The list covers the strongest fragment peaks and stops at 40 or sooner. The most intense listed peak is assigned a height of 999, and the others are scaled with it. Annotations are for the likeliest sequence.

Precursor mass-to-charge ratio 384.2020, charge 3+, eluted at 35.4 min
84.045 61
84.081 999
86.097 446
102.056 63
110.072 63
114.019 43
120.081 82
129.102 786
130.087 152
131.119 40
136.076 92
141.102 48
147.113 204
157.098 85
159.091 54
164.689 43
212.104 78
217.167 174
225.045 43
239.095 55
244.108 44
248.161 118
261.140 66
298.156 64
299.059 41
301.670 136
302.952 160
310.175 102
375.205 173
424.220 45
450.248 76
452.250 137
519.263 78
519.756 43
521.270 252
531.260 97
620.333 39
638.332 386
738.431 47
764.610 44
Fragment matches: y1 +K 147.113, y2 +Y 310.175, y3 +N 424.220, y4 +P 521.270, y4^2+ 261.140, y5 +V 620.333, y8^2+ +C[Carbamidomethyl]KE 519.263, b4 531.260, y1-H2O 129.102, y1-NH3 130.087, immonium E-H2O 84.045, immonium K-NH3 84.081, immonium L/I 86.097, immonium E 102.056, immonium Y 136.076
Leading candidate: LC[Carbamidomethyl]KEVPNYK (confident, 99%)
Formula: C51H83N13O15S | Monoisotopic mass: 1149.5852 Da | Mass error: -0.9 ppm | Matched intensity: 60% | Backbone bonds with an ion: 6 of 8 | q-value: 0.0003 | Source protein: Small ribosomal subunit protein eS25 (RPS25, P62851) | Residues: 58-66 | Organism: Homo sapiens | Order taken from the database: C2-E4

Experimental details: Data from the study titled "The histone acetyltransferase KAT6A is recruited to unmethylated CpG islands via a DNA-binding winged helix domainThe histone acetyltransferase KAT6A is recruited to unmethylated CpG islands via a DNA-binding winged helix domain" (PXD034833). The sample material stems from Homo sapiens. Conditions of this sample: strain: HEK293; material: cells; extract: FLAG immunoprecipitation. Proteolysis was carried out with trypsin. Instrument = Q Exactive HF; fragmentation = HCD.